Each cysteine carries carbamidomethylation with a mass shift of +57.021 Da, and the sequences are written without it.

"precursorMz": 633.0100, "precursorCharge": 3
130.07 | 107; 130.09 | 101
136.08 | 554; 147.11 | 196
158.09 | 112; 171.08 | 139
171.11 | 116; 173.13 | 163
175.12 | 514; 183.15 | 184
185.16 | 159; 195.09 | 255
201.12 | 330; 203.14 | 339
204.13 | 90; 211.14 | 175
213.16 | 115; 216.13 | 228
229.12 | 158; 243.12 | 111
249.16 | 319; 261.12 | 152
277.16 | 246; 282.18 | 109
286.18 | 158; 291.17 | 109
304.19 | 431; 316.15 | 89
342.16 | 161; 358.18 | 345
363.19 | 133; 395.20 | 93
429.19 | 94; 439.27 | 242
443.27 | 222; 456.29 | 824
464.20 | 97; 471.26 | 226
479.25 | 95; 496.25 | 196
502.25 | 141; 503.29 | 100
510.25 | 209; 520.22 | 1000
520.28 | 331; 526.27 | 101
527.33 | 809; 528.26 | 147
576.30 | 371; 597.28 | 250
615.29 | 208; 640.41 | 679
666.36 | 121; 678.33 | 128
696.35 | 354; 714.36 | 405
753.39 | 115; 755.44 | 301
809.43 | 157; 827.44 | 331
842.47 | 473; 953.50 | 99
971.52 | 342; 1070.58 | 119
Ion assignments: 175.12 y(1) +R, 456.29 y(4) +PIA, 527.33 y(5) +A, 640.41 y(6) +I, 755.44 y(7) +D, 842.47 y(8) +S, 971.52 y(9) +E, 1070.58 y(10) +V, 195.09 b(2) +GH, 342.16 b(3) +F, 429.19 b(4) +S, 528.26 b(5) +V, 615.29 b(6) +S, 714.36 b(7) +V, 827.44 b(8) +L, 158.09 y(1)-17, 439.27 y(4)-17, 953.50 y(9)-18, 510.25 b(5)-18, 597.28 b(6)-18, 696.35 b(7)-18, 809.43 b(8)-18, 183.15 internal PI-28, 185.16 internal VL-28, 201.12 internal VE-28, 211.14 internal PI, 213.16 internal VL, 229.12 internal VE, 282.18 internal IAP, 286.18 internal VSV, 316.15 internal VES
Interpretation: GHFSVSVLVESDIAPIAR
Match probability: 99%
Other contenders: -
Precursor error: -1.2 ppm | Intensity explained: 54% | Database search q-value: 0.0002 | Measured neutral mass: 1896.008 Da | Stretches of unproven order: G1-H2, P15-A17

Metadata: The sample analysed here came from Equus caballus. Synovial fluid treated with hyaluronidase, low-abundance proteins enriched with ProteoMiner beads, on-bead trypsin digestion with RapiGest; nano-LC C18 2 h gradient, Q Exactive HF positive DDA top12 HCD; Progenesis QI label-free quantification. The sample: material: synovial fluid; health: osteochondrosis; extract: ProteoMiner low-abundance protein enrichment, on-bead tryptic digest. Proteolytic enzyme: trypsin.